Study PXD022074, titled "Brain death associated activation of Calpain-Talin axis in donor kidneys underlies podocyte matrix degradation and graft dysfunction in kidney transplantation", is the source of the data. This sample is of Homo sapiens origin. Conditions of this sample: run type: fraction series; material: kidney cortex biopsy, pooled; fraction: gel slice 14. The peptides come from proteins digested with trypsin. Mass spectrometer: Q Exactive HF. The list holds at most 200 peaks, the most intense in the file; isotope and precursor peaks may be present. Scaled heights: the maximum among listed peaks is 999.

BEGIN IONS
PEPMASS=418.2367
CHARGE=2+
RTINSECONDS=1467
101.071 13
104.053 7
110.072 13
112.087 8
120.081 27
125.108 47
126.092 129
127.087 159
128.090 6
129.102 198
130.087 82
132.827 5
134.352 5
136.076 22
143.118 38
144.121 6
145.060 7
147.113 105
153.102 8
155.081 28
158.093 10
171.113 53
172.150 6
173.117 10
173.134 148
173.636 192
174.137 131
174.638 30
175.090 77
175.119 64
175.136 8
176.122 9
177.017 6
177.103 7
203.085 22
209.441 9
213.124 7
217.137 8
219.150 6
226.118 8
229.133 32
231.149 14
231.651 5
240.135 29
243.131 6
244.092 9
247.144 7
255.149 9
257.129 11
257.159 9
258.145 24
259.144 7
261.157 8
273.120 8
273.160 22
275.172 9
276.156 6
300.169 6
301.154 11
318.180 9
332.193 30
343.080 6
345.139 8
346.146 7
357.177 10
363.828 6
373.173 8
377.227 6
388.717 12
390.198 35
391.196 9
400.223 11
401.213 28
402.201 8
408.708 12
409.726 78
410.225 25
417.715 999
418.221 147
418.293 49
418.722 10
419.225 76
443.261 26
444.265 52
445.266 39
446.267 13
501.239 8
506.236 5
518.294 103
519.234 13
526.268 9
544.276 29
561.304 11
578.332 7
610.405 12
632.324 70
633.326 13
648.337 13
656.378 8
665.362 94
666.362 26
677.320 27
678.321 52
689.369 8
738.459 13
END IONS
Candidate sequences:
- (ac)-KFVSGQK, 90%
Mods: acetylation on the N-terminus | Error: -1.3 ppm | Bond coverage: 5 of 6 | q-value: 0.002 | Protein: Cytochrome b-c1 complex subunit 2, mitochondrial (UQCRC2, P22695) | Species: Homo sapiens | Observed mass: 834.459 Da | Stretches of unproven order: V3-S4
Ions assigned: imm Q 101.07, imm F 120.08, y1-H2O 129.10, y1-NH3 130.09, a1 143.12, a1 isotope 144.12, y1 147.11, b1 171.11, y2-H2O 257.16, y2-NH3 258.15, int SGQ 273.12, y2 275.17, b2-H2O 300.17, b2-NH3 301.15, b2 318.18, y3 332.19, int FVSG 391.20, b3-NH3 400.22, y4-H2O 401.21, y4-NH3 402.20, prec-NH3++ 409.73, prec-NH3++ isotope 410.23, y5 518.29, b5-NH3 544.28, b5 561.30, y6-NH3 648.34, y6 665.36, y6 isotope 666.36, b6 689.37